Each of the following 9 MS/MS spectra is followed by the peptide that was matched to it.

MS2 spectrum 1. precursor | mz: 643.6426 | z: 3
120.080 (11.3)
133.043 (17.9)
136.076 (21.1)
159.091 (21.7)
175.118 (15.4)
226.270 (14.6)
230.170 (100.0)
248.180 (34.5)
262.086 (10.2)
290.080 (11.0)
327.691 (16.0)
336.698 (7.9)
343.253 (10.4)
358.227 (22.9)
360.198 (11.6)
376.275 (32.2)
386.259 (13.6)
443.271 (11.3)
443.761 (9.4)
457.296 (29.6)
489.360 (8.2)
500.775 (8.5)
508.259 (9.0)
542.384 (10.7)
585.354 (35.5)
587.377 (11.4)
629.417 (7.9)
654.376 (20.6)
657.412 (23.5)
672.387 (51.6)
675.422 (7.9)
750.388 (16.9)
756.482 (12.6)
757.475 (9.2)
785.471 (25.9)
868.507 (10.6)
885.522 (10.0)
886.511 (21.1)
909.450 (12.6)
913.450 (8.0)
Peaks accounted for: 120.080 [imm. F] | 136.076 [imm. Y] | 159.091 [imm. W] | 175.118 [y1] | 230.170 [cleaved tag] | 360.198 [y3] | 508.259 [b2] | 750.388 [b4] | 913.450 [b5]
Likeliest peptide: [TMT6plex]-YDLEYWAFHDGQR
How sure: 90%

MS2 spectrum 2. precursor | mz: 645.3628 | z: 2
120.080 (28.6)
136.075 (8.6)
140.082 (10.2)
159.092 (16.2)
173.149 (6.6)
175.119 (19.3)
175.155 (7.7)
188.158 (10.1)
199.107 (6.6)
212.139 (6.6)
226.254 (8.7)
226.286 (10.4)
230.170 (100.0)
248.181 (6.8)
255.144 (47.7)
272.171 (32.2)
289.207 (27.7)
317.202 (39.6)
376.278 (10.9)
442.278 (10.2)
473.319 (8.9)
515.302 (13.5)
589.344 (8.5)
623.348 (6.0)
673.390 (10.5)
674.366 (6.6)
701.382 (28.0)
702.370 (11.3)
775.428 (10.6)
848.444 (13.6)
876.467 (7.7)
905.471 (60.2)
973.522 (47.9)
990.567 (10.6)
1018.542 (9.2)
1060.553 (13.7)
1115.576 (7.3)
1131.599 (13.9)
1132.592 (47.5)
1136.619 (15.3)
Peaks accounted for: 120.080 [imm. F] | 159.092 [imm. W] | 175.119 [y1] | 199.107 [int. PT] | 230.170 [cleaved tag] | 255.144 [y2-NH3] | 272.171 [y2] | 289.207 [a1] | 317.202 [b1] | 442.278 [y4] | 515.302 [b3] | 589.344 [y5] | 673.390 [a4] | 701.382 [b4] | 775.428 [y6] | 848.444 [b5] | 876.467 [y7] | 905.471 [b6] | 973.522 [y8]
Likeliest peptide: [TMT6plex]-SPTWFGIPR
How sure: 99%

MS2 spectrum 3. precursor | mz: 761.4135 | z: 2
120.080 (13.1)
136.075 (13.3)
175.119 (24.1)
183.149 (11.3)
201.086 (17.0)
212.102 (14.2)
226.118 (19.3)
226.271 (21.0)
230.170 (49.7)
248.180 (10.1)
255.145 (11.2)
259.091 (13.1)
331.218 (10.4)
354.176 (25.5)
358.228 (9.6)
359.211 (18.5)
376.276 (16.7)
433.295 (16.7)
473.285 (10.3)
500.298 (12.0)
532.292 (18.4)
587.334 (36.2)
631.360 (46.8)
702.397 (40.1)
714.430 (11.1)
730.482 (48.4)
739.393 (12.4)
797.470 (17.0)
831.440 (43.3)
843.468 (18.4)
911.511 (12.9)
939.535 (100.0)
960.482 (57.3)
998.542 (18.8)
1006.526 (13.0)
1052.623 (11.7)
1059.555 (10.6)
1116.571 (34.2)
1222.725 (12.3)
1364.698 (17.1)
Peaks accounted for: 136.075 [imm. Y] | 175.119 [y1] | 230.170 [cleaved tag] | 255.145 [y2-NH3] | 331.218 [a1] | 359.211 [b1] | 843.468 [b5] | 1006.526 [b6]
Likeliest peptide: [TMT6plex]-ELEEIYMLPR
How sure: 90%

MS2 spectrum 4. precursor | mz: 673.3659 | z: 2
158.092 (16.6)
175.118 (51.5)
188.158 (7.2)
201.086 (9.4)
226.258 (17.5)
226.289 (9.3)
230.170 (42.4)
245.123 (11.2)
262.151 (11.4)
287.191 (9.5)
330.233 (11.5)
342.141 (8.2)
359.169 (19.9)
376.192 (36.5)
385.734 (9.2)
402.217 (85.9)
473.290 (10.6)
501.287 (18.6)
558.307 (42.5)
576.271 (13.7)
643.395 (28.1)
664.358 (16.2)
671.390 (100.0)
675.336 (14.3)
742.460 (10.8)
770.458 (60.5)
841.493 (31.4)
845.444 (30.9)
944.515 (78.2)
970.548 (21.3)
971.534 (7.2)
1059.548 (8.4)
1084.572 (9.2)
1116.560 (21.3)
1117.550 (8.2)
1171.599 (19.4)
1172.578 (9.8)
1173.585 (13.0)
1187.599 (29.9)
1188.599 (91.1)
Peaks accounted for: 158.092 [y1-NH3] | 175.118 [y1] | 201.086 [int. AE] | 230.170 [cleaved tag] | 245.123 [y2-NH3] | 262.151 [y2] | 287.191 [b1] | 359.169 [y3-NH3] | 376.192 [y3] | 402.217 [b2] | 473.290 [a3] | 501.287 [b3] | 558.307 [b4] | 576.271 [y5] | 643.395 [a5] | 664.358 [precursor-H2O++] | 671.390 [b5] | 675.336 [y6] | 742.460 [a6] | 770.458 [b6] | 841.493 [b7] | 845.444 [y8] | 944.515 [y9] | 970.548 [b8] | 1059.548 [y10] | 1084.572 [b9] | 1171.599 [b10]
Likeliest peptide: [TMT6plex]-GDVGLVAENSR
How sure: 99%

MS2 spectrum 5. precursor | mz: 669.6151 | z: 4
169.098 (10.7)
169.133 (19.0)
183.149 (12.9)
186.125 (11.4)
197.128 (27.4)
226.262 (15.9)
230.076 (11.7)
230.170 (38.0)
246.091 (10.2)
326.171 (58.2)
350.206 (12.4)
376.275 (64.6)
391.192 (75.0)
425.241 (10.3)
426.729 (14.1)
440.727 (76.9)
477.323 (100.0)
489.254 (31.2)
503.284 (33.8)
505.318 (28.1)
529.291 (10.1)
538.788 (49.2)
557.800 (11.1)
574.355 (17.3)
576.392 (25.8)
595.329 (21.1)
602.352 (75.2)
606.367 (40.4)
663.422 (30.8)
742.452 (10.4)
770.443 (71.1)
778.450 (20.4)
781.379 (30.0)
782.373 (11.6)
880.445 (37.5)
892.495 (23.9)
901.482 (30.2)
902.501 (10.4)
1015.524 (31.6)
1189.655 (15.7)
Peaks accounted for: 230.170 [cleaved tag] | 326.171 [int. PLD] | 376.275 [y1] | 391.192 [b5++] | 425.241 [int. PLDV] | 440.727 [b6++] | 489.254 [b7++] | 505.318 [y2] | 529.291 [b3] | 538.788 [b8++] | 595.329 [b9++] | 606.367 [y3] | 781.379 [b5] | 880.445 [b6] | 1189.655 [b9]
Likeliest peptide: [TMT6plex]-GNQHDVPVIPLDVVDNQTEK[TMT6plex]
How sure: 90%

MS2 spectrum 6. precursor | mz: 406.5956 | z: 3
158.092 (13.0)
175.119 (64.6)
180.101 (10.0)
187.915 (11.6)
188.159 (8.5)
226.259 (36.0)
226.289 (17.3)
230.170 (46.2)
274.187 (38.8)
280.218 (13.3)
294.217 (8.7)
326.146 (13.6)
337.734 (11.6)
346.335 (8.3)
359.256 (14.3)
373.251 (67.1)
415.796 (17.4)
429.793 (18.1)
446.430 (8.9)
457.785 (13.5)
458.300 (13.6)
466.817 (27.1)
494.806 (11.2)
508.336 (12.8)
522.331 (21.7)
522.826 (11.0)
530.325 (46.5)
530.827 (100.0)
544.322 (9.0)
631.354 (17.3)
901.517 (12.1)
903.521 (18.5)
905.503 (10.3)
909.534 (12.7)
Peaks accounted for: 158.092 [y1-NH3] | 175.119 [y1] | 230.170 [cleaved tag] | 294.217 [b1++] | 337.734 [b2++] | 373.251 [b3++] | 429.793 [b4++] | 458.300 [b5++] | 522.331 [b6++] | 544.322 [y5] | 631.354 [y6]
Likeliest peptide: [TMT6plex]-K[TMT6plex]SAIGQR
How sure: 99%

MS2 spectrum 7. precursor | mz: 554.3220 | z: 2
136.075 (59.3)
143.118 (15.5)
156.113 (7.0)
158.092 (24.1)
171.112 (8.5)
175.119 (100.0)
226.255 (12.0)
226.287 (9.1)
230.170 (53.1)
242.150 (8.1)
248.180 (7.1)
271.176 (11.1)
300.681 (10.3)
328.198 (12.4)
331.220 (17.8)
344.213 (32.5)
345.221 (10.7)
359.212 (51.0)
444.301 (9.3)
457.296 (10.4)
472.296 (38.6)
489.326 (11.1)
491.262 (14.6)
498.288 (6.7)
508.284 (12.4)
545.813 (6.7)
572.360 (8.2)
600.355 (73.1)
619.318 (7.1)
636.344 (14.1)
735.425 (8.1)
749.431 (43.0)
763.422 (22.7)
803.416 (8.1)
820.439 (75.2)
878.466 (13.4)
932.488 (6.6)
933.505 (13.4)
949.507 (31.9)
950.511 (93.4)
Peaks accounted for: 136.075 [imm. Y] | 143.118 [int. GI-CO] | 158.092 [y1-NH3] | 171.112 [int. GI] | 175.119 [y1] | 230.170 [cleaved tag] | 242.150 [int. IQ] | 271.176 [y2-NH3] | 328.198 [y3-NH3] | 331.220 [a1] | 345.221 [y3] | 359.212 [b1] | 444.301 [a2] | 472.296 [b2] | 491.262 [y4-NH3] | 508.284 [y4] | 545.813 [precursor-NH3++] | 572.360 [a3] | 600.355 [b3] | 619.318 [y5-NH3] | 636.344 [y5] | 735.425 [a4] | 749.431 [y6] | 763.422 [b4] | 803.416 [b5-NH3] | 820.439 [b5]
Likeliest peptide: [TMT6plex]-EIQYGIR
How sure: 99%

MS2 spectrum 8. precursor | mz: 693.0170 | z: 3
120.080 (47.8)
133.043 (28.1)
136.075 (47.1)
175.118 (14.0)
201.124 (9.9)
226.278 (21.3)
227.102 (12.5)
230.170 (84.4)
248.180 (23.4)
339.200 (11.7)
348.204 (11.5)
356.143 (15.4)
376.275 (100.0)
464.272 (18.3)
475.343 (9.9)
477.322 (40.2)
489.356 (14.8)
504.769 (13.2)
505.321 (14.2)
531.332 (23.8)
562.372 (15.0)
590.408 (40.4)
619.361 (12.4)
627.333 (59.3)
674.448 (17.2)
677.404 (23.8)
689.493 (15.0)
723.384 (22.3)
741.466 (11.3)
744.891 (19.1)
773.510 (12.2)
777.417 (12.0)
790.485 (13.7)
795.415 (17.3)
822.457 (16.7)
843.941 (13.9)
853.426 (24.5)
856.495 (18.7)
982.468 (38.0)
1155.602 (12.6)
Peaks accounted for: 133.043 [imm. C(cam)] | 136.075 [imm. Y] | 230.170 [cleaved tag] | 376.275 [y1] | 464.272 [b2] | 505.321 [y2] | 619.361 [y3] | 777.417 [b5-H2O] | 795.415 [b5]
Likeliest peptide: [TMT6plex]-AYLMSIC[Carbamidomethyl]C[Carbamidomethyl]MVNEK[TMT6plex]
How sure: 90%

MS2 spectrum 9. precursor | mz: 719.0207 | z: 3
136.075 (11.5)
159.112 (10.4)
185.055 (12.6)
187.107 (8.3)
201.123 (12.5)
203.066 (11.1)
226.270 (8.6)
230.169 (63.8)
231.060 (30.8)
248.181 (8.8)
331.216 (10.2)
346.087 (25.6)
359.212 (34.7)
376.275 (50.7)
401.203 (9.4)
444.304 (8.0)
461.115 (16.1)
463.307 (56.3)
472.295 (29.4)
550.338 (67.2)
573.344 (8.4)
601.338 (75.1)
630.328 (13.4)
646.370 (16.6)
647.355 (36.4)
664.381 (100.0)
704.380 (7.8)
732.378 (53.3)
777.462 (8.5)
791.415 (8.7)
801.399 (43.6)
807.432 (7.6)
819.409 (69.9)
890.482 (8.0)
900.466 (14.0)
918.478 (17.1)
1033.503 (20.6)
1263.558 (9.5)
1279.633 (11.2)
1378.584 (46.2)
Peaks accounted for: 159.112 [int. SV-CO] | 187.107 [int. SV] | 203.066 [int. DD-CO] | 230.169 [cleaved tag] | 231.060 [int. DD] | 331.216 [a1] | 346.087 [int. DDD] | 359.212 [b1] | 376.275 [y1] | 444.304 [a2] | 461.115 [int. DDDD] | 463.307 [y2] | 472.295 [b2] | 550.338 [y3] | 573.344 [a3] | 601.338 [b3] | 646.370 [y4-H2O] | 647.355 [y4-NH3] | 664.381 [y4] | 704.380 [a4] | 732.378 [b4] | 777.462 [y5] | 791.415 [a5] | 801.399 [b5-H2O] | 819.409 [b5] | 890.482 [a6] | 900.466 [b6-H2O] | 918.478 [b6] | 1033.503 [b7] | 1263.558 [b9] | 1378.584 [b10]
Likeliest peptide: [TMT6plex]-EIEMSVDDDDINSSK[TMT6plex]
How sure: 99%

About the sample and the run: This sample is of Homo sapiens origin. Sample details: strain: SaOS-2; material: osteosarcoma cells; tmt mix: MST4 overexpression and empty vector control, three replicates each. Proteolytic enzyme: trypsin. Peptides were fragmented with HCD and the spectra were recorded on Orbitrap Fusion.